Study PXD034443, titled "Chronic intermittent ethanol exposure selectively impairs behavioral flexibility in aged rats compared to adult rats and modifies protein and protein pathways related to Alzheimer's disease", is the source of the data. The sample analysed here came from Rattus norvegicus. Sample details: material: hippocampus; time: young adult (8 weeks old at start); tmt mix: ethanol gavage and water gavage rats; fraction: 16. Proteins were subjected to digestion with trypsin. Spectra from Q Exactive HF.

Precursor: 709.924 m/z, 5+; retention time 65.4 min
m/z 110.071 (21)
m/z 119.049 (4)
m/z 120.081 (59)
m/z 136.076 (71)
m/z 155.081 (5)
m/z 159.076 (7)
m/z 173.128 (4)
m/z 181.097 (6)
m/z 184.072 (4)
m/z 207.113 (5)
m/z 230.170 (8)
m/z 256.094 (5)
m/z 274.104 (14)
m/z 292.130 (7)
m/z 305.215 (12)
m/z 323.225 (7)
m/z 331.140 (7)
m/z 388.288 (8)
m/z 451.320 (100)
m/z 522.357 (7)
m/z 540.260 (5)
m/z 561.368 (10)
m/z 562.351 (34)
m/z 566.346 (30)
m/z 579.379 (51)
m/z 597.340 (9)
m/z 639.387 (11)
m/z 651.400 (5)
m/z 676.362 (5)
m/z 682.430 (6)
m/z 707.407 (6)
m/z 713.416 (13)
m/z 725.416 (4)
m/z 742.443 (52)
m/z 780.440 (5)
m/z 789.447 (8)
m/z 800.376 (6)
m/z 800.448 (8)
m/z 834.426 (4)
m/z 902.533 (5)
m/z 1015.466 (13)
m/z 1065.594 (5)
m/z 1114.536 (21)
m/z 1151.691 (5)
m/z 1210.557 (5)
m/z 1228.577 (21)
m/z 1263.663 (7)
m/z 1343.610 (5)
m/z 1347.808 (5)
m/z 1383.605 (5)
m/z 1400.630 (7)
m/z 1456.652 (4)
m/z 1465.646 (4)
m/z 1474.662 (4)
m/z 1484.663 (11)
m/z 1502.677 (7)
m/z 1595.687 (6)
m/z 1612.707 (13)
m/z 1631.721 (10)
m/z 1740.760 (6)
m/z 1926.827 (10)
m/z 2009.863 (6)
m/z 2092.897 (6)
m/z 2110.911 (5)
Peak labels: 110.07 (Imm-H), 120.08 (Imm-F), 305.22 (tag ion), 451.32 (y(1)), 540.26 (b(5)), 566.35 (y(2)), 713.42 (y(3)), 800.45 (y(4)), 1456.65 (b(12)-H2O), 1474.66 (b(12)), 1740.76 (b(14)), 1926.83 (b(16)), 2009.86 (b(17)-H2O), 2110.91 (b(18)-H2O)
Proposed peptide: MTVAHMWFDNQIHEADTTEDQSGTSFDK(tmtpro)
Conf.: probable
PTMs: a TMTpro tag on K28
Chemical formula: C146[13C]7H226N38[15N]2O53S2
Theoretical neutral mass: 3544.5836 Da
Source protein: Sodium/potassium-transporting ATPase subunit alpha-3 (Atp1a3, P06687)
Protein positions: 376-403
Protein's organism: Rattus norvegicus
Precursor neutral mass: 3544.584 Da
Order not shown by the fragments: M1-H5, M6-I12, H13-E14, A15-D16, T17-T24